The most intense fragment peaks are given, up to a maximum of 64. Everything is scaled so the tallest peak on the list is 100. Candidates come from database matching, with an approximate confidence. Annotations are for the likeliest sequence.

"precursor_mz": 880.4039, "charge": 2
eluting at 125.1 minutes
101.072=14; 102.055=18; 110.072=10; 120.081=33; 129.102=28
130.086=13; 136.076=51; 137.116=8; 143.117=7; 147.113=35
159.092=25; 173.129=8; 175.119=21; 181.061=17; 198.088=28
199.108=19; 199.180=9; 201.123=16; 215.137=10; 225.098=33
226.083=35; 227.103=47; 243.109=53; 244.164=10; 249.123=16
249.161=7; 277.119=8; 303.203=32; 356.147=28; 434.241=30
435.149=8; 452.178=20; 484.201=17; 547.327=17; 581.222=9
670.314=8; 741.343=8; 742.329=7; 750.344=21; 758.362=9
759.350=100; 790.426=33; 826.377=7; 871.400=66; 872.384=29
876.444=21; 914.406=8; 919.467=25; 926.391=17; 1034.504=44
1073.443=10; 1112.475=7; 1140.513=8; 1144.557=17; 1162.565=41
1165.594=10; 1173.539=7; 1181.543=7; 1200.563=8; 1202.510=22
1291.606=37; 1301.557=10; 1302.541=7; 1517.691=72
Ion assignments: 759.350 is y13^2, 1517.691 is y13, 871.400 is precursor-H2O^2, 243.109 is b2, 227.103 is int. PE, 1034.504 is y9, 1162.565 is y10, 1291.606 is y11, 147.113 is y1, 226.083 is b2-NH3, 790.426 is y7, 225.098 is b2-H2O, 303.203 is y3, 434.241 is y4, 356.147 is int. PEE, 129.102 is y1-H2O, 159.092 is imm W, 919.467 is y8, 750.344 is y13-H2O^2, 452.178 is b4-NH3, 199.108 is int. PE-CO, 102.055 is imm E, 547.327 is y5, 484.201 is int. PEEQ, 1144.557 is y10-H2O, 101.072 is a1, 130.086 is y1-NH3, 581.222 is b5-NH3
Top candidate: QNPEEQDEGWLMGVK 99%
Monoisotopic mass: 1758.7883 Da
Intensity explained: 66%
Cleavages seen: 10 of 14
Protein match: Myc box-dependent-interacting protein 1 (BIN1, O00499)
Position in protein: 553-567
Neutral mass: 1758.793 Da
Order not shown by the fragments: Q1-N2, P3-E4, G9-W10, G13-V14

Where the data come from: The biological source of the sample is Homo sapiens. Peptides were fragmented with HCD.